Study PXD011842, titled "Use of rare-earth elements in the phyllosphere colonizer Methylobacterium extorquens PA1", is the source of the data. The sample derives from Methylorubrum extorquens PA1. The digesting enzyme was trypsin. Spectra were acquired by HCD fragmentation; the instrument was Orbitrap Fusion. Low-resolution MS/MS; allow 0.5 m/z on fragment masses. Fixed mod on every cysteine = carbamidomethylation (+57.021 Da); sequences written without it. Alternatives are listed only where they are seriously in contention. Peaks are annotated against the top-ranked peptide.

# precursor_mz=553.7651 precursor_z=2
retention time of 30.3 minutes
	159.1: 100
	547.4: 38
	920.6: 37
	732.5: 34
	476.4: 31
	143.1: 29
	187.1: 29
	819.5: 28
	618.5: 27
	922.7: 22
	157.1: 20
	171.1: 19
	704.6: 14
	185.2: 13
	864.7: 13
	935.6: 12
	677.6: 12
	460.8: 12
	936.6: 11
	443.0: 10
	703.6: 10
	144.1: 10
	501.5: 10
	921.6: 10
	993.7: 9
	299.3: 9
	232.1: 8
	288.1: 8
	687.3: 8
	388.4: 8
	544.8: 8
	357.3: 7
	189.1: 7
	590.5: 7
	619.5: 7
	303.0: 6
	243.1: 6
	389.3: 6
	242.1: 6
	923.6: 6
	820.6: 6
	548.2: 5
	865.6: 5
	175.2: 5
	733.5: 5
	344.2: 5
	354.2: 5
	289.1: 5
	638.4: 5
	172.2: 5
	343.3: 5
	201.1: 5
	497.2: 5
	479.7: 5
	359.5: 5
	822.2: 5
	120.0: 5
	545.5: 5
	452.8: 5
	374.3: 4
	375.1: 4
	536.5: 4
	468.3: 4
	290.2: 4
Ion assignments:
m/z 175.2: y1 +R
m/z 476.4: y3 +WD
m/z 547.4: y4 +A
m/z 618.5: y5 +A
m/z 732.5: y6 +N
m/z 819.5: y7 +S
m/z 920.6: y8 +T
m/z 460.8: y8^2
m/z 187.1: b2 +SV
m/z 501.5: y9-H2O^2
m/z 357.3: b4-H2O
m/z 548.2: y4 13C
m/z 619.5: y5 13C
m/z 733.5: y6 13C
m/z 820.6: y7 13C
m/z 921.6: y8 13C
Proposed sequence: SVTSNAAWDR
Certainty: 0.99
Intensity explained: 37%
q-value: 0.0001
Precursor neutral mass: 1105.516 Da
Residues the ladder does not order: S1-V2, W8-D9